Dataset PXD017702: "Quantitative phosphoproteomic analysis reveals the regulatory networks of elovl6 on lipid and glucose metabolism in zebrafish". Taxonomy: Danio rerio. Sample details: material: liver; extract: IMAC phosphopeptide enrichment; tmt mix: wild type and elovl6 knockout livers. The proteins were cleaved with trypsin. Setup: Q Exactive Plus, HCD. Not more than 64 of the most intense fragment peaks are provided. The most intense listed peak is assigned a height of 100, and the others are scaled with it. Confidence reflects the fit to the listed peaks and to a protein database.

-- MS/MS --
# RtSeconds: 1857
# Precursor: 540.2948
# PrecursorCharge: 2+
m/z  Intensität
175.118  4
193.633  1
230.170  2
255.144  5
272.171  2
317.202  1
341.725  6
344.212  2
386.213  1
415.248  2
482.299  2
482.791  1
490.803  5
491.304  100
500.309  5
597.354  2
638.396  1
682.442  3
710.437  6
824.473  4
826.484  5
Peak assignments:
175.12 → y1
230.17 → tag ion
255.14 → y2-NH3
272.17 → y2
344.21 → b1
415.25 → b2
491.30 → p-H3PO4(2+)
597.35 → b4-H3PO4
638.40 → y6-H3PO4
710.44 → b5-H3PO4
Candidate: (tmt)-NAIS(ph)LPR
Est. probability: 99%
Calculated mass: 1078.5739 Da
Precursor error: +1.1 ppm
Explained intensity: 79%
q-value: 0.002
From protein: Cdc42 effector protein 1 (cdc42ep1a, A0A8M2B274)
Protein positions: 115-121
Taxon: Danio rerio